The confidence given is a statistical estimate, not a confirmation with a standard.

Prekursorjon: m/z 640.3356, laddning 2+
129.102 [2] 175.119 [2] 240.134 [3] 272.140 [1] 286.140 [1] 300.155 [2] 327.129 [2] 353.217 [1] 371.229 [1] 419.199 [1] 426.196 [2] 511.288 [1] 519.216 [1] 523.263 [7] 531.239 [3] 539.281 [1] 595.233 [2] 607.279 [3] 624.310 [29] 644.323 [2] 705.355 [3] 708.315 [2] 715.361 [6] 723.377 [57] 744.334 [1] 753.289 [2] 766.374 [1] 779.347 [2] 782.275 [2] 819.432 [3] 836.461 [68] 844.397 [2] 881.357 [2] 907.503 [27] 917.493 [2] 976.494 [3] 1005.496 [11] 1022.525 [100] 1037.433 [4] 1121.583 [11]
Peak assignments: 175.12 (y1); 523.26 (y4); 624.31 (y5); 723.38 (y6); 836.46 (y7); 907.50 (y8); 1022.53 (y9); 419.20 (y3-NH3); 607.28 (y5-NH3); 819.43 (y7-NH3); 1005.50 (y9-NH3); 240.13 (b3-H2O); 426.20 (b5-H2O); 539.28 (b6-H2O); 286.14 (int(VN[+0.9840]A)); 300.16 (int(N[+0.9840]AI))
Possible peptides:
1. GTVN[+0.9840]AIVTSFNR: 99%
PTMs: deamidation on N4; Formula: C55H90N16O19; Calculated monoisotopic mass: 1278.6568 Da; Mass error: -0.1 ppm; Bond coverage: 7 of 11; Precursor neutral mass: 1278.657 Da

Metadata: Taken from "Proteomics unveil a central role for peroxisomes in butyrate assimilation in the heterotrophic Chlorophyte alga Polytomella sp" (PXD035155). Source species: Polytomella sp. SAG 198.80. Sample details: strain: SAG 198.80; material: cells; medium: HAP medium with acetate (1 gC/L); time: exponential growth phase. The peptides result from digestion with trypsin. Instrument = Q Exactive HF.